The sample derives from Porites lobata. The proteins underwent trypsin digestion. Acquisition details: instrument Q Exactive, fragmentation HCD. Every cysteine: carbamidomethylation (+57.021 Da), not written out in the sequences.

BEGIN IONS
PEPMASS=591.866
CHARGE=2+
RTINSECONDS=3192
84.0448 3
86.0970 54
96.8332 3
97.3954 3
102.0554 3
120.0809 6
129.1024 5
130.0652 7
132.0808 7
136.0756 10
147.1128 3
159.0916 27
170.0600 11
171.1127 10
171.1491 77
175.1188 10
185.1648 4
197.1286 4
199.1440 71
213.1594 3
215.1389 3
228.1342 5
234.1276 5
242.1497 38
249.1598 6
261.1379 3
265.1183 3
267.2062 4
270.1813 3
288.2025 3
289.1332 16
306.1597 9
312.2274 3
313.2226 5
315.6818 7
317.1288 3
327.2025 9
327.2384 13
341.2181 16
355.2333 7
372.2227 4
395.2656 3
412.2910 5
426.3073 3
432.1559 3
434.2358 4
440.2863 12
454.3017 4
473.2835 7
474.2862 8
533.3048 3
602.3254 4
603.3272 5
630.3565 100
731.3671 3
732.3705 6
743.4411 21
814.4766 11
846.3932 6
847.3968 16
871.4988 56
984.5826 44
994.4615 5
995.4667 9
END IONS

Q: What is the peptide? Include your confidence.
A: {"VVIGALPVTASR": "very strong, 99%"}

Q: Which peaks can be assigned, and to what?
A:
- 175.1188: y1+
- 434.2358: y4+
- 533.3048: y5+
- 630.3565: y6+
- 315.6818: y6++
- 743.4411: y7+
- 372.2227: y7++
- 814.4766: y8+
- 871.4988: y9+
- 984.5826: y10+
- 199.1440: b2+
- 312.2274: b3+
- 440.2863: b5+
- 171.1491: a2+
- 412.2910: a5+
- 171.1127: int. IG
- 185.1648: int. VI-CO
- 197.1286: int. PV
- 213.1594: int. VI
- 242.1497: int. IGA
- 270.1813: int. VIG
- 341.2181: int. VIGA
- 355.2333: int. IGAL
- 86.0970: L/I immonium

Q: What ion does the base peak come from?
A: m/z: 630.3565 | Ion: y6+ | Description: the last 6 residues (PVTASR), charge 1+

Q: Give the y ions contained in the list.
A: y1, y4, y5, y6, y7, y8, y9 and y10.

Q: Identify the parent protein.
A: Cytosol aminopeptidase domain-containing protein (PLOB_00004470, A0ABN8N9T8), residues 72 to 83.

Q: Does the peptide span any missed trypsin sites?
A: None present.